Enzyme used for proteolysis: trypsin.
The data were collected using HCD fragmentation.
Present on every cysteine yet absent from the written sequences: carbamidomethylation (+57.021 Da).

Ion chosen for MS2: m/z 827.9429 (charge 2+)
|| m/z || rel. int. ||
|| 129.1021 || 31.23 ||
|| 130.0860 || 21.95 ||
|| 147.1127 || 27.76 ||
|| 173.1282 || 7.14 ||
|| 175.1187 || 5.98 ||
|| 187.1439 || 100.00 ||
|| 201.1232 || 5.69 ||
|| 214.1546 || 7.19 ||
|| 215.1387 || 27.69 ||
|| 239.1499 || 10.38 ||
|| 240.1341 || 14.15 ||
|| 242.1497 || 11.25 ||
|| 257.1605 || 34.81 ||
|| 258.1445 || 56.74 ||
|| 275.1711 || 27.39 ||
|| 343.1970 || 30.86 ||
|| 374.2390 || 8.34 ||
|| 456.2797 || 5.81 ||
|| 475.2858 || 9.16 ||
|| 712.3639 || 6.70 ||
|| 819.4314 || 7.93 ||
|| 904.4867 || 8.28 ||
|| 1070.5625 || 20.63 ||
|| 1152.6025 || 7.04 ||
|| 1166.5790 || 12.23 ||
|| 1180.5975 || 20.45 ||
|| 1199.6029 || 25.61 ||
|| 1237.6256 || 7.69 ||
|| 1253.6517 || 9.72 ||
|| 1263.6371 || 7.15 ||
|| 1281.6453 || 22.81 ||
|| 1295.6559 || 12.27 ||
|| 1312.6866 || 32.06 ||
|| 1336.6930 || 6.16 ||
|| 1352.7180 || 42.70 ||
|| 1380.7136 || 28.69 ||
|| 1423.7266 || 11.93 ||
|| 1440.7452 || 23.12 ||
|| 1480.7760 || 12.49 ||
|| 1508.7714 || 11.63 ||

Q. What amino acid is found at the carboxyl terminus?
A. That is lysine (K).

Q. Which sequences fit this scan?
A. TLQLEYRFETVQK
Probability: 0.99

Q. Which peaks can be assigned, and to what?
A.
a2: 187.1439
y2-NH3: 258.1445
a11: 1352.7180
y2-H2O: 257.1605
y10: 1312.6866
y1-H2O: 129.1021
b3: 343.1970
b11: 1380.7136
y1: 147.1127
b2: 215.1387
y2: 275.1711
y9: 1199.6029
y11: 1440.7452
b10: 1281.6453
y1-NH3: 130.0860
y8: 1070.5625
b9: 1180.5975
a12: 1480.7760
y10-NH3: 1295.6559
y11-NH3: 1423.7266
b12: 1508.7714
LQ internal: 242.1497
a10: 1253.6517
y4: 475.2858
y3: 374.2390
b7: 904.4867
parent-NH3++: 819.4314
LQ-CO internal: 214.1546
b10-H2O: 1263.6371
TV-CO internal: 173.1282
a9: 1152.6025
y11-NH3++: 712.3639
b4: 456.2797
TV internal: 201.1232